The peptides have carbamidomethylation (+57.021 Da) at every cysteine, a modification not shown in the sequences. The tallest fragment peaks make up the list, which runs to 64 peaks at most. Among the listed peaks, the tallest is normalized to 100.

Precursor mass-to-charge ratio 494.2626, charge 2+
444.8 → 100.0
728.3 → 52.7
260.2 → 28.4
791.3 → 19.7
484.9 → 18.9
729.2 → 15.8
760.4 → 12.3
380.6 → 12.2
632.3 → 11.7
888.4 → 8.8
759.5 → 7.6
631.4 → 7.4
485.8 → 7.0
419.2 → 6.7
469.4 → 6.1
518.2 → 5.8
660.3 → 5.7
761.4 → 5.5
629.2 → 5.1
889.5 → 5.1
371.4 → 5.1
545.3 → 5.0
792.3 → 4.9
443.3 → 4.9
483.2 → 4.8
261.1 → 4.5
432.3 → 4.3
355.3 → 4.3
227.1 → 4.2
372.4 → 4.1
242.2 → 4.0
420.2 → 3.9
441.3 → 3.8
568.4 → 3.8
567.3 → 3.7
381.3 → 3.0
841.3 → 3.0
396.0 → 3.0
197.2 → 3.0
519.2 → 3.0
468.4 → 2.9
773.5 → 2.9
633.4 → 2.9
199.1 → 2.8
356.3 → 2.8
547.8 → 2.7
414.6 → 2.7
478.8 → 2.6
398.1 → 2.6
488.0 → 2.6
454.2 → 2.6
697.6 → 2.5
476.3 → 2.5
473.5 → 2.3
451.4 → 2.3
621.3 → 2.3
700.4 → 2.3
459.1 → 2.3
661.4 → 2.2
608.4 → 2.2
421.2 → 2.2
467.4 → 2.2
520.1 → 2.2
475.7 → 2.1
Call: VPMDIGDIK, secure, 99%
Modified residues: none; Calculated mass: 986.5107 Da; Bond coverage: 7 of 8; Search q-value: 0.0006
Annotation: 260.2 y_2; 432.3 y_4; 545.3 y_5; 660.3 y_6; 791.3 y_7; 888.4 y_8; 444.8 y_8^2; 197.2 b_2; 443.3 b_4; 728.3 b_7; 841.3 b_8; 484.9 parent-18^2; 661.4 y_6 M+1; 729.2 b_7 M+1; 792.3 y_7 M+1; 889.5 y_8 M+1

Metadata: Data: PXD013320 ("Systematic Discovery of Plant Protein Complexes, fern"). Derived from Ceratopteris richardii. Enzyme: trypsin. Spectra from Orbitrap Fusion. MS2 resolution: low (0.5 m/z tolerance).